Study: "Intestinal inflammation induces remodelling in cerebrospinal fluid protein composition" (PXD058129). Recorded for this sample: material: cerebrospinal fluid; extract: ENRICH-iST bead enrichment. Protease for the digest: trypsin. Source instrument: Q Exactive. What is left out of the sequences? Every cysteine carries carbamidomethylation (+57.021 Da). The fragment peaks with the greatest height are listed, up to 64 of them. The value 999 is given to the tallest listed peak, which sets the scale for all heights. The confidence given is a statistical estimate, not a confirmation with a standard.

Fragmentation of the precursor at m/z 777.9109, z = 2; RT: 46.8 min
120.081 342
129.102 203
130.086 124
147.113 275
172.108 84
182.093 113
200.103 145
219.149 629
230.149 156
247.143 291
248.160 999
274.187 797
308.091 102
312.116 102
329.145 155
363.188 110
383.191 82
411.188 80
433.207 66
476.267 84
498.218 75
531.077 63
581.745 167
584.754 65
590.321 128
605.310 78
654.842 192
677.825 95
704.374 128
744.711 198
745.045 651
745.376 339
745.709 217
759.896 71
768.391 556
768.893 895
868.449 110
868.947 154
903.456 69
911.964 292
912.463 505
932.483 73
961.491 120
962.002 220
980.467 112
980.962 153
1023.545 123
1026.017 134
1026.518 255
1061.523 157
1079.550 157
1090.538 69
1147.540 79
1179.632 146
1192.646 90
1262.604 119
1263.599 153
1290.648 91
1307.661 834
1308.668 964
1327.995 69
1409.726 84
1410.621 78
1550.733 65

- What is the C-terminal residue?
  K = lysine.

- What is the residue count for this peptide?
  It contains 13 residues.

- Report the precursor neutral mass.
  Subtract 1.00728 from the m/z and multiply the result by 2: 1553.807 Da.

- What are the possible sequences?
  #1 FVEGVYRVELDTK (0.99)

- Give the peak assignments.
  120.081 = Imm-F | 129.102 = y1-H2O | 130.086 = y1-NH3 | 147.113 = y1 | 219.149 = a2 | 230.149 = y2-H2O | 247.143 = b2 | 248.160 = y2 | 363.188 = y3 | 433.207 = b4 | 476.267 = y4 | 590.321 = y10 2+ | 605.310 = y5 | 654.842 = y11 2+ | 704.374 = y6 | 1023.545 = y8 | 1079.550 = b9 | 1179.632 = y10 | 1192.646 = b10 | 1290.648 = b11-NH3 | 1307.661 = b11 | 1308.668 = y11

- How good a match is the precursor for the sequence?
  Since the calculated m/z is 777.9118, the error works out to -1.1 ppm.

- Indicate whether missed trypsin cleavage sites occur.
  1, after R7.

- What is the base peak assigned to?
  The identity of the m/z 248.160 peak is y2: the last 2 residues (TK), charge 1+.